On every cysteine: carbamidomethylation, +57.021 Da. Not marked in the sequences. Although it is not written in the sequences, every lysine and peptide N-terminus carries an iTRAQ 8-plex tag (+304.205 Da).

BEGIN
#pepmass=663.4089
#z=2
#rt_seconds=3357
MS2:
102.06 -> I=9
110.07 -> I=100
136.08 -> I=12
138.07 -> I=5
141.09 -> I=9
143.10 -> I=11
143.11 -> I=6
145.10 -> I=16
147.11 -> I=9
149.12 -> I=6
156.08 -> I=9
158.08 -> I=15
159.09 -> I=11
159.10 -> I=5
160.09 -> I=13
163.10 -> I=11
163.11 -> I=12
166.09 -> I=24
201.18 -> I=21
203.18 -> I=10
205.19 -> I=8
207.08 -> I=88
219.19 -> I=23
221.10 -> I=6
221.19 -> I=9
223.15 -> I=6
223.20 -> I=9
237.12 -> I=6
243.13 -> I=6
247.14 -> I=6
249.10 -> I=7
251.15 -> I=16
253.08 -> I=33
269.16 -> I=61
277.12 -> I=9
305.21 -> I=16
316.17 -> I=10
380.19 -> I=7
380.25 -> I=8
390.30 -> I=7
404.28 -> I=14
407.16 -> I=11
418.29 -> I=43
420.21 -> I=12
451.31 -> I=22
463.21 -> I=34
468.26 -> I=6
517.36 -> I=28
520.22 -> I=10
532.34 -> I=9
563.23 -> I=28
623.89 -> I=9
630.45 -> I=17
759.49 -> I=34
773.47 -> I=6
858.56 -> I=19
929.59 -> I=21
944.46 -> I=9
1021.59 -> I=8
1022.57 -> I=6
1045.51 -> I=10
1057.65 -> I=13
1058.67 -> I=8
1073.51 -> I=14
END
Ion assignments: 102.06 E immonium, 110.07 H immonium, 251.15 y2-H2O+, 269.16 y2+, 380.19 y3-NH3+, 390.30 a1+, 418.29 b1+, 468.26 y4+, 517.36 b2+, 630.45 b3+, 759.49 b4+, 858.56 b5+, 929.59 b6+, 1057.65 b7+
Interpretation: LVLEVAQHL
Conf.: 0.99
Could also be: none close
Modifications: only the fixed ones; Elemental formula: C54[13C]7H104N15[15N]O16; Theoretical neutral mass: 1324.8021 Da; Explained intensity: 36%; Cleavages seen: 7 of 8; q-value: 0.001; Observed mass: 1324.803 Da; Specificity: one end was not made by the enzyme; Residues the ladder does not order: H8-L9

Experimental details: The sample was prepared from Penaeus vannamei. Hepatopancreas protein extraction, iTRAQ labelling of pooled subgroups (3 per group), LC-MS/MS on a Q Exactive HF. The sample: material: hepatopancreas; treatment: white spot syndrome virus infection; time: 12 h post infection. The digest was prepared with trypsin. The instrument in this experiment was Q Exactive HF.